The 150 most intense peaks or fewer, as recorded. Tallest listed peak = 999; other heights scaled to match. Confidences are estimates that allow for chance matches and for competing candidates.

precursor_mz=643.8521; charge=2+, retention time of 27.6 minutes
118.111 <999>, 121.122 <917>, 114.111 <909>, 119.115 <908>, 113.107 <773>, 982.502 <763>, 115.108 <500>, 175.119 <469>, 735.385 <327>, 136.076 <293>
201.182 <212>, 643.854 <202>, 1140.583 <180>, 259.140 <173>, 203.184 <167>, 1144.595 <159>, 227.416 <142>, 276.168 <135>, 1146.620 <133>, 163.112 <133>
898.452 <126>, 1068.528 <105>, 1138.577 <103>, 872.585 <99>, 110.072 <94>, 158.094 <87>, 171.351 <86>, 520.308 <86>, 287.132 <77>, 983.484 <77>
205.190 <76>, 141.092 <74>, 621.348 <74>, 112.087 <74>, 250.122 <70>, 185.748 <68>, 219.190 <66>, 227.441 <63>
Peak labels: 175.119 -> y1, 276.168 -> y2, 520.308 -> b3, 621.348 -> b4, 735.385 -> b5, 898.452 -> b6, 158.094 -> y1-NH3, 259.140 -> y2-NH3, 643.854 -> parent++, 287.132 -> int(ATN), 112.087 -> imm. R-NH3, 136.076 -> imm. Y, 113.107 -> tag reporter, 114.111 -> tag reporter, 115.108 -> tag reporter, 118.111 -> tag reporter, 119.115 -> tag reporter, 121.122 -> tag reporter
Candidate: [iTRAQ8plex]-GSATNYITR (confident)
Modified residues: an iTRAQ 8-plex tag on the N-terminus
Elemental formula: C48[13C]7H91N16[15N]O18
Theoretical neutral mass: 1285.6933 Da
Backbone bonds with an ion: 6 of 8
From protein: Pescadillo homolog (PES1, A0A8C2SA03)
Protein positions: 12-20
Order not shown by the fragments: G1-A3

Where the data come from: Derived from Capra hircus. Sample details: strain: Anhui white goat; material: ovary; itraq mix: prepubertal and pubertal ovaries. Protease for the digest: trypsin. The experiment used Q Exactive HF as its mass spectrometer.